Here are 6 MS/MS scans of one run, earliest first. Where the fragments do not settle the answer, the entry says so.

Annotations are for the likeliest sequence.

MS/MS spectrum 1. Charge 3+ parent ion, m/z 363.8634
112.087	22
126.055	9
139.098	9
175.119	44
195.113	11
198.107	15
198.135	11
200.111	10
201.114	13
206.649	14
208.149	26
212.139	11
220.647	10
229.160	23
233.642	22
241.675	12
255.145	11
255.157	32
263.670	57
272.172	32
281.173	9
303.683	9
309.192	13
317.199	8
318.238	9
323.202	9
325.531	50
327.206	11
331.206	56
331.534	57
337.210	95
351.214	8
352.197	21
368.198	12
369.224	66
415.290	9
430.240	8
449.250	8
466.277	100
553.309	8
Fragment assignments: y1 175.119, y2 272.172, y3 369.224, y4 466.277, y4 2+ 233.642, b2 2+ 229.160, y2-NH3 255.145, y3-H2O 351.214, y3-NH3 352.197, y4-NH3 449.250, b2-NH3 2+ 220.647, b3-H3PO4 2+ 263.670, parent-H3PO4 3+ 331.206, int(PP) 195.113, imm. R-NH3 112.087
Leading candidate: [iTRAQ4plex]-RRS[Phospho]PPPR (confidence 99%)
Modifications: an iTRAQ 4-plex tag on the N-terminus and phosphorylation on S3
Calculated mass: 1088.5726 Da
Precursor mass error: -3.9 ppm
Explained intensity: 51%
Bond coverage: 5 of 6
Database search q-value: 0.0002
Protein's organism: Mus musculus
Order not shown by the fragments: R1-R2

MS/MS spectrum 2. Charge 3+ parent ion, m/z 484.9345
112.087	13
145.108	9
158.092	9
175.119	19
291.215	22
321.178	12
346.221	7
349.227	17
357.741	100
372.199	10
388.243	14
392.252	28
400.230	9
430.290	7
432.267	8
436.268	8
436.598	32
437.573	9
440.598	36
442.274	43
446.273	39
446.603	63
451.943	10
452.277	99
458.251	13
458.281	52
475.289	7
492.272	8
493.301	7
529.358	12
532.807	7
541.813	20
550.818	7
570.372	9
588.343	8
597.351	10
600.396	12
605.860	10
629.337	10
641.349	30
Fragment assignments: y1 291.215, y5 2+ 357.741, b2 388.243, y2-NH3 430.290, y3-NH3 529.358, y4-NH3 600.396, y5-NH3 2+ 349.227, y6-H3PO4 2+ 392.252, b5-H3PO4 641.349, b5-H3PO4 2+ 321.178, b9-H3PO4 2+ 532.807, parent-H3PO4 3+ 452.277, imm. R-NH3 112.087, whole tag 145.108
Leading candidate: [iTRAQ4plex]-SRPSS[Phospho]PAVRK[iTRAQ4plex] (confidence 85%)
Modifications: an iTRAQ 4-plex tag on the N-terminus, phosphorylation on S5 and an iTRAQ 4-plex tag on K10
Calculated mass: 1451.7853 Da
Precursor mass error: -2.5 ppm
Explained intensity: 45%
Bond coverage: 3 of 9
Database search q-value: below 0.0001
Protein's organism: Mus musculus
Order not shown by the fragments: S1-R2, P3-S5, P6-R9

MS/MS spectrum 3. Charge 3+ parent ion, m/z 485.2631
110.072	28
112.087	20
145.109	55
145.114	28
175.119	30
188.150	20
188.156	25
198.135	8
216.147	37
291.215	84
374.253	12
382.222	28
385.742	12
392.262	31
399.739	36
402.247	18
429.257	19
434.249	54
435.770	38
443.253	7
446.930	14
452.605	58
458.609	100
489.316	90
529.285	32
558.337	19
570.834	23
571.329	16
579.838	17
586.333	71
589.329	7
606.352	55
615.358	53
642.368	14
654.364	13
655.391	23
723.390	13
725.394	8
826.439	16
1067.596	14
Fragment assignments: y1 291.215, y2 392.262, y3 489.316, b1 216.147, b4 529.285, b5 642.368, b6 2+ 399.739, y2-H2O 374.253, y4-H3PO4 558.337, y9-H3PO4 2+ 570.834, b7-H3PO4 2+ 434.249, a1 188.150, parent-H3PO4 3+ 452.605, imm. R-NH3 112.087, whole tag 145.109
Leading candidate: [iTRAQ4plex]-AQGQIRS[Phospho]PTK[iTRAQ4plex] (confidence 99%)
Modifications: an iTRAQ 4-plex tag on the N-terminus, phosphorylation on S7 and an iTRAQ 4-plex tag on K10
Calculated mass: 1452.7694 Da
Precursor mass error: -1.3 ppm
Explained intensity: 47%
Bond coverage: 7 of 9
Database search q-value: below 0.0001
Protein's organism: Mus musculus
Order not shown by the fragments: Q2-Q4

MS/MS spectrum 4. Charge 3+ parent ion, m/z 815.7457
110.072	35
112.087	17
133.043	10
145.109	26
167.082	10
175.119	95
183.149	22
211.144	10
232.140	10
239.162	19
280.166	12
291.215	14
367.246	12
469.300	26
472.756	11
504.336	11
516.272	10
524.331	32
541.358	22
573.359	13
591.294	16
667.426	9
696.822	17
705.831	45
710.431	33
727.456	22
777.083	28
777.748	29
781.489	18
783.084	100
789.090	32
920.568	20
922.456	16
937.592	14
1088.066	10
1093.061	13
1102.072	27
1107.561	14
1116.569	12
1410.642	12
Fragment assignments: y1 175.119, y4 541.358, y6 727.456, y8 937.592, y8 2+ 469.300, y18 2+ 1107.561, b1 232.140, b2 504.336, y4-NH3 524.331, y6-NH3 710.431, y8-NH3 920.568, y17-H3PO4 2+ 922.456, b3-H3PO4 573.359, b11-H3PO4 1410.642, b11-H3PO4 2+ 705.831, parent-H3PO4 3+ 783.084, int(PI-CO) 183.149, int(PI) 211.144, int(PLR) 367.246, imm. R-NH3 112.087, imm. C(cam) 133.043, whole tag 145.109
Leading candidate: [iTRAQ4plex]-SK[iTRAQ4plex]S[Phospho]QSSSSC[Carbamidomethyl]SNPISVPLRR (confidence 35%) or [iTRAQ4plex]-SK[iTRAQ4plex]SQS[Phospho]SSSC[Carbamidomethyl]SNPISVPLRR (confidence 15%) or [iTRAQ4plex]-SK[iTRAQ4plex]SQSS[Phospho]SSC[Carbamidomethyl]SNPISVPLRR (confidence 10%) or [iTRAQ4plex]-SK[iTRAQ4plex]SQSSS[Phospho]SC[Carbamidomethyl]SNPISVPLRR (confidence 10%)

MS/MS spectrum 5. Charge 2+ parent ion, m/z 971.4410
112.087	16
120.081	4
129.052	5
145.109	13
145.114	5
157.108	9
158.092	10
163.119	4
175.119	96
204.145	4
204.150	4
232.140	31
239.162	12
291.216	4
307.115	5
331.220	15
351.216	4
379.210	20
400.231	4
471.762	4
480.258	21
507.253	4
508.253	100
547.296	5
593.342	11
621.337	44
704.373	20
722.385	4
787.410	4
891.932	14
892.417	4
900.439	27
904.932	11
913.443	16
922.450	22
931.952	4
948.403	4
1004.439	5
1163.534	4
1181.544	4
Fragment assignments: y1 175.119, y2 331.220, y4 547.296, b1 232.140, b2 379.210, b3 508.253, b4 621.337, b5 722.385, y1-H2O 157.108, y1-NH3 158.092, b5-H2O 704.373, a1 204.145, a2 351.216, a3 480.258, a4 593.342, parent-H3PO4 2+ 922.450, imm. R-NH3 112.087, imm. F 120.081, whole tag 145.109
Leading candidate: [iTRAQ4plex]-SFELTTS[Phospho]FEESERR (confidence 55%) or [iTRAQ4plex]-SFELTT[Phospho]SFEESERR (confidence 35%)
Protein's organism: Mus musculus

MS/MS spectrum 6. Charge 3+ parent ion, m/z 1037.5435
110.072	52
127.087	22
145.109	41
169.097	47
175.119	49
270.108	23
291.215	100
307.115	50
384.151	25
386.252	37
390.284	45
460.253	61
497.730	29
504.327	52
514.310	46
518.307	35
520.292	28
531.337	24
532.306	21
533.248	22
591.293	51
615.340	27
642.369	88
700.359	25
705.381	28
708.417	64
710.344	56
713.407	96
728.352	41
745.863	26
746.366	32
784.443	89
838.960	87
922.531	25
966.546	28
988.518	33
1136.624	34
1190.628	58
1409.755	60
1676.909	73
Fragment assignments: y1 175.119, y4 520.292, y8 1136.624, y11 1409.755, y11 2+ 705.381, y14 1676.909, y14 2+ 838.960, b2 386.252, b3 514.310, b4 642.369, b5 713.407, b6 784.443, b8-H3PO4 966.546, int(AP) 169.097, whole tag 145.109
Leading candidate: [iTRAQ4plex]-LQQQAALS[Phospho]PTTAPAVSSVSK[iTRAQ4plex]QETIMR (confidence 90%)
Modifications: an iTRAQ 4-plex tag on the N-terminus, phosphorylation on S8 and an iTRAQ 4-plex tag on K20
Calculated mass: 3109.6086 Da
Precursor mass error: +0.0 ppm
Explained intensity: 46%
Bond coverage: 10 of 25
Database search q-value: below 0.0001
Protein's organism: Mus musculus
Order not shown by the fragments: L1-Q2, L7-A12, P13-V15, S16-V18, S19-E22, T23-M25

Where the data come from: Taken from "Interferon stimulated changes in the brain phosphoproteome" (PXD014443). Species: Mus musculus. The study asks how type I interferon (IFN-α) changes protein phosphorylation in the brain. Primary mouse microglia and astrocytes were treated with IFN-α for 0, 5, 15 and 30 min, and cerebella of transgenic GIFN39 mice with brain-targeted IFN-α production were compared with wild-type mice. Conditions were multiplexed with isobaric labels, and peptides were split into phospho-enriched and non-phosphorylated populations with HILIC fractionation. Proteins were cut into peptides with trypsin. The spectra were recorded on Q Exactive.